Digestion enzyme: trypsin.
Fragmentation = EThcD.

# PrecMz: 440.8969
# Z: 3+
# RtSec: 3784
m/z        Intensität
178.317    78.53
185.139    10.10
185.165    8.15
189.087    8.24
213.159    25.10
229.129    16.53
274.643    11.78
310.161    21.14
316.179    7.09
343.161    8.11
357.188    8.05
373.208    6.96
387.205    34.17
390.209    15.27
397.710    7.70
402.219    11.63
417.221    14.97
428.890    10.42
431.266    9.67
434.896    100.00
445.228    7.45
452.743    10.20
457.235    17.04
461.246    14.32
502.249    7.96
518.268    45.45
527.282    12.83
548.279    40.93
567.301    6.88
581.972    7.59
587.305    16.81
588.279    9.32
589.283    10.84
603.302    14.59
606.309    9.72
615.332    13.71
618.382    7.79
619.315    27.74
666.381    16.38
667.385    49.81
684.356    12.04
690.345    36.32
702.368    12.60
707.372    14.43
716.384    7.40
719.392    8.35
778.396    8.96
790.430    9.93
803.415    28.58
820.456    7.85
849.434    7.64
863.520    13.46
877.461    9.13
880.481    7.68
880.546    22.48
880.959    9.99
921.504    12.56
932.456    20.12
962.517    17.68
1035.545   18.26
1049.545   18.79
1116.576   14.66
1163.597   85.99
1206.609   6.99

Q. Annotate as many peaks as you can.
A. y3 +TNR at 390.209, y4 +A at 461.246, y5 +S at 548.279, y5²⁺ at 274.643, y6 +A at 619.315, y6²⁺ at 310.161, z4 at 445.228, z6 +AS at 603.302, z7 +I at 716.384, z8 +S at 803.415, z9 +E at 932.456, z11 +LA at 1116.576, b2 +TS at 189.087, b4 +LA at 373.208, b5 +E at 502.249, b6 +S at 589.283, b7 +I at 702.368, c6 at 606.309, c7 +I at 719.392, c8 +A at 790.430, c9 +S at 877.461, c11 +AT at 1049.545, c12 +N at 1163.597, b7-H2O at 684.356, precursor-H2O³⁺ at 434.896

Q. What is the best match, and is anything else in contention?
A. TSLAESIASATNR - very high
Likely co-fragmented peptide: VDQLAYLTNQR [z=3] - b3 at 343.161, y3 at 417.221, y4 at 518.268, b5 at 527.282, b6 at 690.345